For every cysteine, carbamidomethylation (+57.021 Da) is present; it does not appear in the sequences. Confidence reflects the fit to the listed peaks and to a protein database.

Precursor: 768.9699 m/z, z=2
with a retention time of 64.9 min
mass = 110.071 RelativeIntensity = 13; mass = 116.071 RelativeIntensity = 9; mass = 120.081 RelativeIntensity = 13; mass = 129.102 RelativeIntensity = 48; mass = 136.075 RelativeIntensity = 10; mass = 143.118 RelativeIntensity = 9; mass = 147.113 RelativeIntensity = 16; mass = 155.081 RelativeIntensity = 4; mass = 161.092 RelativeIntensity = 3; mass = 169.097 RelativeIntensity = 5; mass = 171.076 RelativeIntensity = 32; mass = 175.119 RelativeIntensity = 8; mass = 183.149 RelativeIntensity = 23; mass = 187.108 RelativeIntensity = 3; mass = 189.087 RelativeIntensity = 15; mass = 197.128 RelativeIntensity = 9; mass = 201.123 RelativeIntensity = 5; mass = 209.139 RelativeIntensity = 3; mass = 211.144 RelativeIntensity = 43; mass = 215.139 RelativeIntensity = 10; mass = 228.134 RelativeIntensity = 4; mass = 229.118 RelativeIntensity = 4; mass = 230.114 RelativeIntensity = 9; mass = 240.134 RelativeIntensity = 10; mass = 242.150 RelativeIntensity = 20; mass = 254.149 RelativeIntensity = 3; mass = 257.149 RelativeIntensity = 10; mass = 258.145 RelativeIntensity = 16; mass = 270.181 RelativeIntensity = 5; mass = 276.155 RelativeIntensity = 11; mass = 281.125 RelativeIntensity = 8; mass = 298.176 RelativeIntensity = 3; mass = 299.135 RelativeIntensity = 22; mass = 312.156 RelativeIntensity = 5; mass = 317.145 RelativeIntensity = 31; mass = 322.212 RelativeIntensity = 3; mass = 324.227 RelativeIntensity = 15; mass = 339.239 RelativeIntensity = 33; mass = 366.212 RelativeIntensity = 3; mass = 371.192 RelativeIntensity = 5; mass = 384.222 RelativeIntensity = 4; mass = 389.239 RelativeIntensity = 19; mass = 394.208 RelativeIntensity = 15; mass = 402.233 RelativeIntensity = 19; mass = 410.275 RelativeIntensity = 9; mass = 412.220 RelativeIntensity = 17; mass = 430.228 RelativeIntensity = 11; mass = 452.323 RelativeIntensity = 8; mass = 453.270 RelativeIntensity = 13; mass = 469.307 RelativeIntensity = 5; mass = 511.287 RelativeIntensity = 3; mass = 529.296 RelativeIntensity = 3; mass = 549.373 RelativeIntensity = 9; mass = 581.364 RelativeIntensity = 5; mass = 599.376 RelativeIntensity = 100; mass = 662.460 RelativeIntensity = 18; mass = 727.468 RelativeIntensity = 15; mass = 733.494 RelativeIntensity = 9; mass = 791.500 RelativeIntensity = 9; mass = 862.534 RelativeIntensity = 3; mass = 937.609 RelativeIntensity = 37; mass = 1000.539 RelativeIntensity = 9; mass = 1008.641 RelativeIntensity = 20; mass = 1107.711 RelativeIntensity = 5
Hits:
- STAGLVAPLKPLIEK | 0.99
Formula: C71H125N17O20
Calculated mass: 1535.9287 Da
Error: -2.2 ppm
Cleavages seen: 10 of 14
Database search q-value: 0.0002
Source protein: Aspartate-semialdehyde dehydrogenase (HOM2, P13663)
Protein positions: 157-171
Species: Saccharomyces cerevisiae
Specificity: one end was not made by the enzyme
Residues the ladder does not order: S1-T2, A3-G4, P8-L9, P11-L12
Identified fragments: 129.102 is y1-18 | 147.113 is y1 | 161.092 is a2 | 169.097 is internal AP | 171.076 is b2-18 | 183.149 is internal PL-28 | 189.087 is b2 | 211.144 is internal PL | 230.114 is internal TAG | 242.150 is internal AGL | 258.145 is y2-18 | 270.181 is internal GLV | 276.155 is y2 | 299.135 is b4-18 | 317.145 is b4 | 324.227 is internal PLI | 339.239 is internal PLK | 389.239 is y3 | 402.233 is a5 | 410.275 is internal APLK | 412.220 is b5-18 | 430.228 is b5 | 452.323 is internal LKPL | 453.270 is internal PLIE | 469.307 is y8^2+ | 511.287 is b6-18 | 529.296 is b6 | 549.373 is internal PLKPL | 581.364 is y5-18 | 599.376 is y5 | 662.460 is internal PLKPLI | 727.468 is y6 | 937.609 is y8 | 1008.641 is y9 | 1107.711 is y10

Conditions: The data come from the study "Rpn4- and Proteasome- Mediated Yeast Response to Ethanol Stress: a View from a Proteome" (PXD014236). This one is from Saccharomyces cerevisiae. Cells lysed by sonication in ProteaseMAX, reduced, alkylated, trypsin digested, desalted on Oasis HLB. Nano LC C18 (120 min gradient) on Q Exactive HF, DDA top 15. Experimental condition: medium: YPD. Enzyme: trypsin. Spectra from Q Exactive HF.